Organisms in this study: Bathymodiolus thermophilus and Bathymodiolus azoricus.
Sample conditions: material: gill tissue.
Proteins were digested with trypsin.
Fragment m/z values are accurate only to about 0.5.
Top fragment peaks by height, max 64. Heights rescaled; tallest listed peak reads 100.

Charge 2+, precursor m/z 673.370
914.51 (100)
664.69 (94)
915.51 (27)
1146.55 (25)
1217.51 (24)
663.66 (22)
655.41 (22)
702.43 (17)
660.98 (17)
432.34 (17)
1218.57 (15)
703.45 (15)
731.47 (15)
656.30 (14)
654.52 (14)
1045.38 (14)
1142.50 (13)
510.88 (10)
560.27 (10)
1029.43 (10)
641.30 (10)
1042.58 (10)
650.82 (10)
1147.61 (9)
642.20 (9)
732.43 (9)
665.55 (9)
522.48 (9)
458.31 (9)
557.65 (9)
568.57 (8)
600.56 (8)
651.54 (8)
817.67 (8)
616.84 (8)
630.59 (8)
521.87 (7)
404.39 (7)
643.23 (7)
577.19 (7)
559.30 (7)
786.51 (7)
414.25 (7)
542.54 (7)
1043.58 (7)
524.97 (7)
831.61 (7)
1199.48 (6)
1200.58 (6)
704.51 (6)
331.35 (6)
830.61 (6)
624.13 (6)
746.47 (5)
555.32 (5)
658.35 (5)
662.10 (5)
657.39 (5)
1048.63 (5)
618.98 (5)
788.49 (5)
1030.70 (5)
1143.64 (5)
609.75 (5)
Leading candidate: KATMPAWGSVLGK
Probability: 0.99
Elemental formula: C61H100N16O16S; Theoretical neutral mass: 1344.7224 Da; Explained intensity: 45%; Cleavages seen: 8 of 12; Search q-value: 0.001
Annotated peaks: 560.27 [y6] | 746.47 [y7] | 914.51 [y9] | 1045.38 [y10] | 1146.55 [y11] | 1217.51 [y12] | 1029.43 [b10] | 1142.50 [b11] | 414.25 [b4-H2O] | 664.69 [p-H2O^2] | 915.51 [y9+i] | 1143.64 [b11+i] | 1147.61 [y11+i] | 1218.57 [y12+i]